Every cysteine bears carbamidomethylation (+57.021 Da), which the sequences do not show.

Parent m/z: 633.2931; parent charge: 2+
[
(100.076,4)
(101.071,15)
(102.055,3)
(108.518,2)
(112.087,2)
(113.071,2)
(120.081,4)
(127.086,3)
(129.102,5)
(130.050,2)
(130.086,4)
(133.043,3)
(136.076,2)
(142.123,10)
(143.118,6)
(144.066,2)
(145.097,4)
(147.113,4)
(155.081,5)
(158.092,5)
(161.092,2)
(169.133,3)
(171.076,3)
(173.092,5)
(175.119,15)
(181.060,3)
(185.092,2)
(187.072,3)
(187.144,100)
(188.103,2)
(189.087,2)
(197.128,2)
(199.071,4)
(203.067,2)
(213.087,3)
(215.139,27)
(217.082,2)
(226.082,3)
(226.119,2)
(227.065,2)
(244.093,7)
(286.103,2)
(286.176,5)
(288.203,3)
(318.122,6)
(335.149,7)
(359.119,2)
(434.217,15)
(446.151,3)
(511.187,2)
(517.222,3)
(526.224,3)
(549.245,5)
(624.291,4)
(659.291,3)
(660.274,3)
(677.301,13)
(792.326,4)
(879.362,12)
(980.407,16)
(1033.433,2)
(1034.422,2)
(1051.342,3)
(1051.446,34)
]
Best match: TIATSDQDVCR
Chance of being right: 0.99
PTMs: only the fixed ones
Elemental formula: C49H84N16O21S
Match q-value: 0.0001
Taxon: Brugia malayi
Measured neutral mass: 1264.572 Da
Order taken from the database: T1-I2
Peak labels:
[
(100.076,4) unassigned
(101.071,15) Q immonium
(102.055,3) unassigned
(108.518,2) unassigned
(112.087,2) R-NH3 immonium
(113.071,2) unassigned
(120.081,4) unassigned
(127.086,3) unassigned
(129.102,5) unassigned
(130.050,2) unassigned
(130.086,4) unassigned
(133.043,3) C(cam) immonium
(136.076,2) unassigned
(142.123,10) unassigned
(143.118,6) unassigned
(144.066,2) unassigned
(145.097,4) int(AT-CO)
(147.113,4) unassigned
(155.081,5) int(AT-H2O)
(158.092,5) y1-NH3
(161.092,2) int(TS-CO)
(169.133,3) unassigned
(171.076,3) int(TS-H2O)
(173.092,5) int(AT)
(175.119,15) y1
(181.060,3) unassigned
(185.092,2) unassigned
(187.072,3) unassigned
(187.144,100) a2
(188.103,2) unassigned
(189.087,2) int(TS)
(197.128,2) b2-H2O
(199.071,4) unassigned
(203.067,2) int(SD)
(213.087,3) unassigned
(215.139,27) b2
(217.082,2) unassigned
(226.082,3) unassigned
(226.119,2) unassigned
(227.065,2) unassigned
(244.093,7) int(DQ)
(286.103,2) unassigned
(286.176,5) b3
(288.203,3) unassigned
(318.122,6) y2-NH3
(335.149,7) y2
(359.119,2) int(DQD)
(434.217,15) y3
(446.151,3) int(SDQD)
(511.187,2) unassigned
(517.222,3) y9-H2O^2
(526.224,3) y9^2
(549.245,5) y4
(624.291,4) precursor-H2O^2
(659.291,3) y5-H2O
(660.274,3) y5-NH3
(677.301,13) y5
(792.326,4) y6
(879.362,12) y7
(980.407,16) y8
(1033.433,2) y9-H2O
(1034.422,2) y9-NH3
(1051.342,3) unassigned
(1051.446,34) y9
]

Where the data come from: Species of origin: Brugia malayi. Sample conditions: material: whole worms; time: adult male; treatment: PNGase F deglycosylation in 18O water; extract: total tryptic peptides (no enrichment). Protease: trypsin. Instrument of acquisition: Q Exactive.